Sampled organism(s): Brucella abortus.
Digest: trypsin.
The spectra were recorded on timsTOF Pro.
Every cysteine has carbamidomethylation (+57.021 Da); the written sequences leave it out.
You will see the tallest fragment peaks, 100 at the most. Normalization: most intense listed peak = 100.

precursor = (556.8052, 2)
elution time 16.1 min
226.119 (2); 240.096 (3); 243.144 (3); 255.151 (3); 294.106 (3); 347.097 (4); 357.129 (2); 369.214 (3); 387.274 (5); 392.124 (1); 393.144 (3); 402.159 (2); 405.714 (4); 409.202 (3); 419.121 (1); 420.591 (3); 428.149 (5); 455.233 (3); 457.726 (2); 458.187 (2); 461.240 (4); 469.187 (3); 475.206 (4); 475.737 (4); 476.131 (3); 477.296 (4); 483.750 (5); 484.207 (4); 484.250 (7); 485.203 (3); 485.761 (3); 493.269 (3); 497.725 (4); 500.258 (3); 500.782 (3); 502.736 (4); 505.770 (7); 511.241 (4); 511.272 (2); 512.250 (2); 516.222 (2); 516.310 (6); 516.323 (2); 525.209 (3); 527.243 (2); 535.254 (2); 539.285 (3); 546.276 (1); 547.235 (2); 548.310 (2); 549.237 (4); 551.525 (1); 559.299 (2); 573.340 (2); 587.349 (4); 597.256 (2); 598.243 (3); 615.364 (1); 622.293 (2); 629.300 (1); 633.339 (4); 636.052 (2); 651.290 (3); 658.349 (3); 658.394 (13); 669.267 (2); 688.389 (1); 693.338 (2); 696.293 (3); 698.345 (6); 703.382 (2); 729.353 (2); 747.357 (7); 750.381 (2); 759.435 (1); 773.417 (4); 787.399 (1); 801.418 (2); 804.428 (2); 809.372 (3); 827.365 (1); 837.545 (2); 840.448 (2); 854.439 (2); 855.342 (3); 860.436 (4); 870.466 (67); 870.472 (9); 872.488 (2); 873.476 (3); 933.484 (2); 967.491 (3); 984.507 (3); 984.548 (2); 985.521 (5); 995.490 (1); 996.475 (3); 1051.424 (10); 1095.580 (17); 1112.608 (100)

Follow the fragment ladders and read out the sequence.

Precursor record: m/z 556.8052 | charge 2+ | neutral mass 1111.596 Da.

y series from the C-terminal end, starting value H2O + H+ (19.018):
y(n) 387.274: +368.256 = a stretch of undetermined residues
y(n) 516.310: +129.036 = E
y(n) 587.349: +71.039 = A
y(n) 658.394: +71.045 = A
y(n) 773.417: +115.023 = D
y(n) 870.466: +97.049 = P
y(n) 984.507: +114.041 = N
The gap from the last y ion to the whole peptide (MH+) is 128.10, which corresponds to K

b fragments, read from the N-terminus, starting with one proton (1.007):
b2 243.144: +242.137 = a gap, perhaps E + L/I, or K + N
b4 455.233: +212.089 = a gap, perhaps D + P

Sequence with mass gaps: KNPDAAE[368.256].

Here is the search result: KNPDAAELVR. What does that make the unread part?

LVR accounts for the 368.256 gap (calc. 368.254).
The peptide's calculated mass is 1111.599 Da.

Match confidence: confident, 99%
Peak assignments:
387.274: y(3)
516.310: y(4)
587.349: y(5)
658.394: y(6)
773.417: y(7)
870.466: y(8)
984.507: y(9)
243.144: b(2)
455.233: b(4)
967.491: y(9)-17
483.750: y(9)-18^2
484.250: y(9)-17^2
226.119: b(2)-17
461.240: b(9)-17^2
1112.608: p